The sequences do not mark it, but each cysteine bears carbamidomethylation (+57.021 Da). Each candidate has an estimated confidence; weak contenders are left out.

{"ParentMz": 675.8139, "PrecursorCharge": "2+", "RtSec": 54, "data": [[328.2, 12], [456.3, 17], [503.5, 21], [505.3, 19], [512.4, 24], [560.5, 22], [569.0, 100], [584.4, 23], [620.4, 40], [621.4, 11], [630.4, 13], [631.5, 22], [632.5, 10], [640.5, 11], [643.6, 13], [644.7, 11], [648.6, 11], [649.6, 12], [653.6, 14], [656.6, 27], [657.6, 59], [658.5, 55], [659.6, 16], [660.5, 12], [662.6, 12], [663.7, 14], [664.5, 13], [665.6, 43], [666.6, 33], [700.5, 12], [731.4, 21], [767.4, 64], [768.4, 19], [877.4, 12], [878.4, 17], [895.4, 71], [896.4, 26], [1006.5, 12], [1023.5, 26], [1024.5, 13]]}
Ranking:
#1 DVLQQFDDQSR [very strong]
Modified residues: none | Precursor error: -5.9 ppm | Bond coverage: 6 of 10 | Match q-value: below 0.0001 | Precursor neutral mass: 1349.613 Da
Peak identities: b3 (328.2); b4 (456.3); y4 (505.3); y8^2+ (512.4); y9^2+ (569.0); b5 (584.4); y5 (620.4); y5 iso1 (621.4); b6 (731.4); y6 (767.4); y6 iso1 (768.4); y7-H2O (877.4); y7-NH3 (878.4); y7 (895.4); y7 iso1 (896.4); y8-NH3 (1006.5); y8 (1023.5); y8 iso1 (1024.5)

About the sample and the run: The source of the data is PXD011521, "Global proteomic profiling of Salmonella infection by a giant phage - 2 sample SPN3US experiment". Protein cleavage by trypsin. The peptides were measured on LTQ Orbitrap Velos. The fragment scans are low resolution (about ±0.5 m/z).